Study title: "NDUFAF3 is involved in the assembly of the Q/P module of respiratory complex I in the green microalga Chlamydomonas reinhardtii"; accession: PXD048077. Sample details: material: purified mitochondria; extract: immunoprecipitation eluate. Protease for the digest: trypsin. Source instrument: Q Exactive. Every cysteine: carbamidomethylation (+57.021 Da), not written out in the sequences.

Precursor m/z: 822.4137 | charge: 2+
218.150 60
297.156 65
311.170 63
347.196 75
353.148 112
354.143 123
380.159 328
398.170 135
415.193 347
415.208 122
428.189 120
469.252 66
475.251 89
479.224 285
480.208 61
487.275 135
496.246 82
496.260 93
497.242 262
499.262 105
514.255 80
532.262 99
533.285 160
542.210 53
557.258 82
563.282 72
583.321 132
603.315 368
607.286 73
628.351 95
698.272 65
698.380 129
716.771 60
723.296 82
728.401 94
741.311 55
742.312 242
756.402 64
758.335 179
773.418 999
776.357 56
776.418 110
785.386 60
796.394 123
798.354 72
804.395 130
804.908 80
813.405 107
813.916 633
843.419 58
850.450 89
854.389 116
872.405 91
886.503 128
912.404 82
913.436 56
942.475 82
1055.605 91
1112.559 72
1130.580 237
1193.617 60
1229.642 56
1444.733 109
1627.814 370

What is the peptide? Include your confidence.
1) QANTVEDIGLAGQEAK (prob. 99%)

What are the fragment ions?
{"218.150": "y2", "347.196": "y3", "398.170": "b4-17", "415.193": "b4", "475.251": "y4", "496.246": "b5-18", "497.242": "b5-17", "514.255": "b5", "532.262": "y5", "603.315": "y6", "698.380": "y7-18", "741.311": "b7-17", "756.402": "y8-17", "758.335": "b7", "773.418": "y8", "813.405": "prec-18(2+)", "813.916": "prec-17(2+)", "854.389": "b8-17", "886.503": "y9", "1112.559": "b11", "1130.580": "y11", "1229.642": "y12", "1444.733": "y14"}

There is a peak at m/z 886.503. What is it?
Ion y9 is the peak at m/z 886.503: the last 9 residues (IGLAGQEAK), charge 1+.